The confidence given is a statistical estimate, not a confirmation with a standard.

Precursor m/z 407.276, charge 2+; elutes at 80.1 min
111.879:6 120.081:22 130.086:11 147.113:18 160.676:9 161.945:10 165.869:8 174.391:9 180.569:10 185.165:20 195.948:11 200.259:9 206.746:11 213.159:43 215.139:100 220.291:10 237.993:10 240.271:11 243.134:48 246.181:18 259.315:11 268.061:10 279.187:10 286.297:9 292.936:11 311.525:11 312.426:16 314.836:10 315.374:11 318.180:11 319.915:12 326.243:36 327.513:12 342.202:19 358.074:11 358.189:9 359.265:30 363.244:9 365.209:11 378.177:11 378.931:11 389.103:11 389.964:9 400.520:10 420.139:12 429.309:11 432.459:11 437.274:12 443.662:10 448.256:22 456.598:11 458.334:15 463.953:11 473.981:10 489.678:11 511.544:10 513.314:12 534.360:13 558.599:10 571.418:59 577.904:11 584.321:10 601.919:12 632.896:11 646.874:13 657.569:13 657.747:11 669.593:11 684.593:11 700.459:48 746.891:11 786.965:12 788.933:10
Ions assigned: 147.11 [y1 +K], 246.18 [y2 +V], 359.27 [y3 +L], 458.33 [y4 +V], 571.42 [y5 +I], 700.46 [y6 +E], 243.13 [b2 +LE], 130.09 [y1-NH3], 437.27 [b4-H2O], 215.14 [a2], 326.24 [internal IVL], 342.20 [internal EIV]
Rank 1: LEIVLVK - high, 99%
Calculated monoisotopic mass: 812.5371 Da
Intensity explained: 37%
Cleavages seen: 6 of 6
Source protein: Protein SGT1 homolog (CHLRE_12g513600v5, A0A2K3D3K8)
Position in protein: 269-275
Neutral mass: 812.537 Da
Order taken from the database: none

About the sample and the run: This sample is of Chlamydomonas reinhardtii origin. Sample conditions: material: soluble secretome of mating gametes; extract: SDS-PAGE gel slice, tryptic digest. Digestion: trypsin. Instrument: Orbitrap Fusion.